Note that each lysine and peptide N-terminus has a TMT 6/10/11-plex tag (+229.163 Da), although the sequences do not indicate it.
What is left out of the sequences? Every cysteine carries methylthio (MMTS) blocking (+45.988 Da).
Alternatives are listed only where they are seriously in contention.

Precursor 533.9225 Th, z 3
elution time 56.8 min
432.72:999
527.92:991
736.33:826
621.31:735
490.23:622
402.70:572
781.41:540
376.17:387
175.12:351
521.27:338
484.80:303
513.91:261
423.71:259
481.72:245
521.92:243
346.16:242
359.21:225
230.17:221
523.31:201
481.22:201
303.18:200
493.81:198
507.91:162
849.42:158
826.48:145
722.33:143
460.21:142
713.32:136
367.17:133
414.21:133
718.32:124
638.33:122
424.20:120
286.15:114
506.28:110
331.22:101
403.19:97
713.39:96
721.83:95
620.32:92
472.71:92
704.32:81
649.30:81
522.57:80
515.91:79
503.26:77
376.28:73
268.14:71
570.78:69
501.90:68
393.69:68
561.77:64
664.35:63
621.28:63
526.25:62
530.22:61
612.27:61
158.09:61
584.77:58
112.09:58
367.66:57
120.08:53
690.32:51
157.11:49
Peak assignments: no ion series assigned
Best hit: no peptide assigned
Observed mass: 1598.746 Da

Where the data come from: In terms of species, the sample is from Mus musculus. Experimental condition: strain: C57BL/6J; material: quadriceps muscle; extract: TiO2 phosphopeptide enrichment (acetyl-lysine flow-through); sex: male; mixed groups: young, aged, aged + Corylin, pooled reference. Protease: trypsin. The instrument in this experiment was Orbitrap Fusion Lumos.